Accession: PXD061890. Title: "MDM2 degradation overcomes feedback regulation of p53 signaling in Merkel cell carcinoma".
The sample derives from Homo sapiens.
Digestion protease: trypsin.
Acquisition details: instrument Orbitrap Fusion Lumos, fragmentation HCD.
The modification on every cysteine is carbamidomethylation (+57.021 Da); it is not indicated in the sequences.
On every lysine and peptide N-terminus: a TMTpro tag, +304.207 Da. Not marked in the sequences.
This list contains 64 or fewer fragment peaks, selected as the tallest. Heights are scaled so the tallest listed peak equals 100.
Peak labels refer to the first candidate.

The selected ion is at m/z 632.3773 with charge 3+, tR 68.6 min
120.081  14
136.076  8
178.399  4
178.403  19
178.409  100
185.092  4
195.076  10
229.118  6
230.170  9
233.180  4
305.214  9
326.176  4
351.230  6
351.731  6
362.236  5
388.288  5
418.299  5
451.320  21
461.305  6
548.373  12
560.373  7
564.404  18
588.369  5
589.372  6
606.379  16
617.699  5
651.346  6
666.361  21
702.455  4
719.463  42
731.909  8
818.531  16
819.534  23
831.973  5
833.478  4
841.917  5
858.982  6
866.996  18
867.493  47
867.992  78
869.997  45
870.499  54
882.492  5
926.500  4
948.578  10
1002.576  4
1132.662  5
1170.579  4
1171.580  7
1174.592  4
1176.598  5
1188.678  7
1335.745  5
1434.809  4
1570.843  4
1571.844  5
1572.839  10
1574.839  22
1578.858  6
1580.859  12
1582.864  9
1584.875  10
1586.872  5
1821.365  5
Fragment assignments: 451.32 -> y1, 564.40 -> y2, 1002.58 -> y6, 1188.68 -> y8, 1335.75 -> y9, 1434.81 -> y10, 362.24 -> b1, 461.31 -> b2, 560.37 -> b3, 120.08 -> imm F, 305.21 -> intact tag
Possible identities:
- GVVFSVTTVDLK + a sodium ion in place of a proton (+21.982 Da) (site open) [40%]
- anything else [60%]